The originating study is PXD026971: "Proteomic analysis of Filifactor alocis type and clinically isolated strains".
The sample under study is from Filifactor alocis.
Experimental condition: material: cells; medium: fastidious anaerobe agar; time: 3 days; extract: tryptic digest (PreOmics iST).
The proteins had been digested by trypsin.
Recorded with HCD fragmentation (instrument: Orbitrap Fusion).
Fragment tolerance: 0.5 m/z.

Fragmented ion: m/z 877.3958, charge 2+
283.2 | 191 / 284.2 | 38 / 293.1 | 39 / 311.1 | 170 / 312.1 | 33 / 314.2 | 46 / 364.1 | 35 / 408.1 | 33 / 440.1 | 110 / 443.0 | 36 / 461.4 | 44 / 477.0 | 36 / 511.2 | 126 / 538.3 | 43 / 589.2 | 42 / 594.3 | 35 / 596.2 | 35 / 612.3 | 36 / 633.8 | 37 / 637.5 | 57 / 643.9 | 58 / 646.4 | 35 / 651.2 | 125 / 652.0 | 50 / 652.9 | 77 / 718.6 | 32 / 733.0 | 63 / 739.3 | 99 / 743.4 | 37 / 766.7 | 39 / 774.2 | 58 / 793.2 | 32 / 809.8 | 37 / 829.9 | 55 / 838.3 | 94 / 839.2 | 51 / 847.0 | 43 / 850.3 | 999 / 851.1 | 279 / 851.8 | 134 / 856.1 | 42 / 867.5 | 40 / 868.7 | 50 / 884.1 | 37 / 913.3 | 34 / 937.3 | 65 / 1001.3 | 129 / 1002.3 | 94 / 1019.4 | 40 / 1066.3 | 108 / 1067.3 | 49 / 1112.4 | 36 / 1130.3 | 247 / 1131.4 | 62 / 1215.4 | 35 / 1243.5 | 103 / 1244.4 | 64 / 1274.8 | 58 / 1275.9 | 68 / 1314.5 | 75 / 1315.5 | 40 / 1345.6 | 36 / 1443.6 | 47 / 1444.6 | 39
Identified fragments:
| m/z | ion |
|---|---|
| 739.3 | y6 |
| 838.3 | y7 +V |
| 1001.3 | y8 +Y |
| 1130.3 | y9 +E |
| 1243.5 | y10 +I |
| 1443.6 | y12 +EA |
| 311.1 | b2 +FY |
| 440.1 | b3 +E |
| 511.2 | b4 +A |
| 293.1 | b2-H2O |
| 283.2 | a2 |
| 596.2 | a5 |
| 839.2 | y7 M+1 |
| 1002.3 | y8 M+1 |
| 1131.4 | y9 M+1 |
| 1244.4 | y10 M+1 |
| 1444.6 | y12 M+1 |
Peptide: FYEAIEYVNM(ox)EMAK
Confidence in the match: 0.60
Competing matches: FYEAIEYVNMEM(ox)AK (0.35)
The fragments leave the site open.
Organism: Filifactor alocis
Observed mass: 1752.777 Da